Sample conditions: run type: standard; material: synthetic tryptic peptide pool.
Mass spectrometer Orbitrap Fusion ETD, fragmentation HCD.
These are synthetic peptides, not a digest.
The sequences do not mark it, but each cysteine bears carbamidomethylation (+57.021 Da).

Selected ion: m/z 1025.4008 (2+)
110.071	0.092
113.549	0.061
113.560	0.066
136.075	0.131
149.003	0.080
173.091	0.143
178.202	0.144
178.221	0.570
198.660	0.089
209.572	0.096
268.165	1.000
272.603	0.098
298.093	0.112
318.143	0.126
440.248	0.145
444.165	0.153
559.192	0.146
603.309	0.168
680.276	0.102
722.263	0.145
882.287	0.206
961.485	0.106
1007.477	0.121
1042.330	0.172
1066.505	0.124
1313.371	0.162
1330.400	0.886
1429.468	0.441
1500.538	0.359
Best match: ATLYTAVCQCCYDCHAG
ID confidence: high
Mods: only the fixed ones
Error: +1.1 ppm
Bonds covered: 9 of 16
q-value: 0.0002
Ion assignments: 444.165 y4, 559.192 y5, 722.263 y6, 882.287 y7, 1042.330 y8, 1330.400 y10, 1429.468 y11, 1500.538 y12, 173.091 b2, 1313.371 y10-NH3, 268.165 b3-H2O, 603.309 b6-H2O, 298.093 internal CH, 110.071 immonium H, 136.075 immonium Y